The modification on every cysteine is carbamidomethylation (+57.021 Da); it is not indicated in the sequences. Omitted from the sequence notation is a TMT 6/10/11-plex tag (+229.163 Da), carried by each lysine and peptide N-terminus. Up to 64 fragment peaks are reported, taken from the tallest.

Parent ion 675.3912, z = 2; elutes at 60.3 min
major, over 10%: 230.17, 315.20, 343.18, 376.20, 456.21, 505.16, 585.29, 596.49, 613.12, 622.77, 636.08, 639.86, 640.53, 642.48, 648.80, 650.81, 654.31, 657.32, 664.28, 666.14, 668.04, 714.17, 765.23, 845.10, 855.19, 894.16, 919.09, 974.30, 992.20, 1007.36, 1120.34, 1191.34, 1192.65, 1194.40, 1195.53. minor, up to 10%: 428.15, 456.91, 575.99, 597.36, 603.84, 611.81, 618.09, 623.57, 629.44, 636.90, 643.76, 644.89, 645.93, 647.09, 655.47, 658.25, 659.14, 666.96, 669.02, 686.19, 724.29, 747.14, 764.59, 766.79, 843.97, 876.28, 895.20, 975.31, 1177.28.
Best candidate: ILEEMEK (prob. 0.95)
Modified residues: only the fixed ones | Chemical formula: C54[13C]8H106N10[15N]2O18S | Neutral mass: 1348.768 Da
Fragment annotation:
- 376.20: y1
- 505.16: y2
- 636.08: y3
- 765.23: y4
- 894.16: y5
- 1007.36: y6
- 343.18: b1
- 456.21: b2
- 585.29: b3
- 714.17: b4
- 845.10: b5
- 974.30: b6
- 618.09: y3-18
- 747.14: y4-18
- 876.28: y5-18
- 315.20: a1
- 428.15: a2
- 686.19: a4
- 666.14: precursor-18(2+)
- 636.90: y3 isotope
- 895.20: y5 isotope
- 975.31: b6 isotope

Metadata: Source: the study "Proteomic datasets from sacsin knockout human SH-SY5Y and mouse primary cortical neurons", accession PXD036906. The sample under study is from Mus musculus. Digestion enzyme: trypsin. Which fragmentation method? CID. The fragment scans are low resolution (about ±0.5 m/z).